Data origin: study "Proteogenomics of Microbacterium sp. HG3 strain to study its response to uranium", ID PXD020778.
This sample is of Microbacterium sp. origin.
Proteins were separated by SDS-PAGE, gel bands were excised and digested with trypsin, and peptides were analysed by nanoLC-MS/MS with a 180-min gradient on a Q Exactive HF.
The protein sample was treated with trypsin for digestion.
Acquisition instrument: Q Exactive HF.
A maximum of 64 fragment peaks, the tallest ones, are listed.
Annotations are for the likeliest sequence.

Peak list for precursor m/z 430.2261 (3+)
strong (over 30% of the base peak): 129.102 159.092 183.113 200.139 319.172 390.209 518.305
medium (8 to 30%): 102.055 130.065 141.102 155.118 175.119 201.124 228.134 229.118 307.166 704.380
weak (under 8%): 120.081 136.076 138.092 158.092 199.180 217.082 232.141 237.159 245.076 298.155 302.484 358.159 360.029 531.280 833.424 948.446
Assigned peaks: 175.119 -> y1 | 232.141 -> y2 | 319.172 -> y3 | 390.209 -> y4 | 518.305 -> y5 | 704.380 -> y6 | 833.424 -> y7 | 948.446 -> y8 | 531.280 -> y9(2+) | 228.134 -> b2 | 158.092 -> y1-NH3 | 200.139 -> a2 | 201.124 -> internal LD-CO | 217.082 -> internal DE-CO | 229.118 -> internal LD | 245.076 -> internal DE | 358.159 -> internal LDE | 102.055 -> immonium E | 159.092 -> immonium W
Proposed sequence: NLLDEWKASGR (confident, 99%)
Modifications: none; Chemical formula: C56H89N17O18; Calculated monoisotopic mass: 1287.6571 Da; Matched intensity: 68%; Bonds covered: 9 of 10; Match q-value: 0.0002; Measured neutral mass: 1287.656 Da; Stretches of unproven order: N1-L2